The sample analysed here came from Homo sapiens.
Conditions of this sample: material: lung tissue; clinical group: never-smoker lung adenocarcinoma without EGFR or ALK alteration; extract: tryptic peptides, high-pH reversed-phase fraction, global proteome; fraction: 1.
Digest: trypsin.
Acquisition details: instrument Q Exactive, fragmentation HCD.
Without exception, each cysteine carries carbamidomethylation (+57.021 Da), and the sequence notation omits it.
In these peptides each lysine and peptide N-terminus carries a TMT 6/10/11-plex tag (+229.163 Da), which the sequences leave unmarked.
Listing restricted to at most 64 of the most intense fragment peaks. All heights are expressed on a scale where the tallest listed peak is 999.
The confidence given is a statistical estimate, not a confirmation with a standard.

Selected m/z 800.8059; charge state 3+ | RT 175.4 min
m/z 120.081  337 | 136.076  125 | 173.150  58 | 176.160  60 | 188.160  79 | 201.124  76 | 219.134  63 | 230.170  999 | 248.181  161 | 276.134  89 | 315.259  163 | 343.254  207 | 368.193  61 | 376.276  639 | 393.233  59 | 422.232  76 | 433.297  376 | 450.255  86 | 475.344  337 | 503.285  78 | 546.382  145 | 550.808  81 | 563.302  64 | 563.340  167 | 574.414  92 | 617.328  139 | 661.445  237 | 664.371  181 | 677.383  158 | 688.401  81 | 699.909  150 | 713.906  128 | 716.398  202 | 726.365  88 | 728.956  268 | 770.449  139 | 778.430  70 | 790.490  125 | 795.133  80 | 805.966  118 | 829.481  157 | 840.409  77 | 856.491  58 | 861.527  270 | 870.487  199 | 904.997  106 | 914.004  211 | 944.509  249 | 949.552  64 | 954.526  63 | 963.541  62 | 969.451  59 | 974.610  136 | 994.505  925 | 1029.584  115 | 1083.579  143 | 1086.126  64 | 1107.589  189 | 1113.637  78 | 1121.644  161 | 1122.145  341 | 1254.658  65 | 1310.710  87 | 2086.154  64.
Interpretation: LCNVLDRLNVIAESVVK (prob. 99%)
Molecular formula: C100[13C]8H188N26[15N]2O30S
Precursor error: -0.7 ppm
Explained intensity: 56%
Backbone bonds with an ion: 15 of 16
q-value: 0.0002
Residues the ladder does not order: L8-N9
Ions assigned: cleaved tag (230.170) | a1 (315.259) | b1 (343.254) | y1 (376.276) | y2 (475.344) | b2 (503.285) | b7++ (550.808) | y3 (574.414) | b3 (617.328) | y4 (661.445) | b9++ (664.371) | a4 (688.401) | b10++ (713.906) | b4 (716.398) | y11++ (728.956) | b11++ (770.449) | y5 (790.490) | precursor-NH3+++ (795.133) | b12++ (805.966) | b5 (829.481) | y6 (861.527) | b13++ (870.487) | b14-H2O++ (904.997) | b14++ (914.004) | b6 (944.509) | b15-H2O++ (954.526) | b15++ (963.541) | y7 (974.610) | y16++ (1029.584) | b7-NH3 (1083.579) | b9-NH3 (1310.710)